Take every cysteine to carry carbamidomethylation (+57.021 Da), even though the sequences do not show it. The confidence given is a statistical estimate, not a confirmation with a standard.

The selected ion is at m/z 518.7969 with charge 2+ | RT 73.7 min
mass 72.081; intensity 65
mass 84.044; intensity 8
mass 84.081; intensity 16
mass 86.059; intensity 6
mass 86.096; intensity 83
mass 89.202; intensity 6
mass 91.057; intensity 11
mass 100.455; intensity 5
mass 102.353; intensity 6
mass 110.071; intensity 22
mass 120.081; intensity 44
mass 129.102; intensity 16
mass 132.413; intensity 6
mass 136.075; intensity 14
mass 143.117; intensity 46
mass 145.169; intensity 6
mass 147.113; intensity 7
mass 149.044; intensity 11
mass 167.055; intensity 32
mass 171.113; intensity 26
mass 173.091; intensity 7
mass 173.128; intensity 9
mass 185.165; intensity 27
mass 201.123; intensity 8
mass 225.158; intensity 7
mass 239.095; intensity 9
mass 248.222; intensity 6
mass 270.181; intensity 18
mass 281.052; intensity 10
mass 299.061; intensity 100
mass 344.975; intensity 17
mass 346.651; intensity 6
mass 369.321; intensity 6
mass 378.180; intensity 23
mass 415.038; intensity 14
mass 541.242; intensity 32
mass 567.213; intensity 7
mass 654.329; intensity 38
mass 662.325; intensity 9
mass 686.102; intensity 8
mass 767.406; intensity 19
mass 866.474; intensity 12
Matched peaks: {"147.11": "y1", "378.18": "y3", "541.24": "y4", "654.33": "y5", "767.41": "y6", "866.47": "y7", "171.11": "b2", "270.18": "b3", "129.10": "y1-H2O", "201.12": "y2-NH3", "143.12": "a2", "72.08": "imm(V)", "84.08": "imm(K-NH3)", "86.10": "imm(L/I)", "136.08": "imm(Y)"}
Peptide call: GLVILYCAK
Est. probability: 0.99
Modifications: only the fixed ones | Elemental formula: C48H81N11O12S | Theoretical neutral mass: 1035.5787 Da | Error: +0.5 ppm | Matched intensity: 51% | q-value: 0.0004 | Neutral mass: 1035.579 Da

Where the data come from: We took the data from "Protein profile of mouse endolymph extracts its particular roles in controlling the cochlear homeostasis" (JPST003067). The sample was sourced from Mus musculus. The study profiles the proteins of mouse cochlear endolymph and perilymph to infer their roles in cochlear homeostasis. Fluid from C57BL/6J mice was analysed by LC-MS/MS. The sample: strain: C57BL/6J. For digestion, trypsin was used. Spectra were acquired on Q Exactive.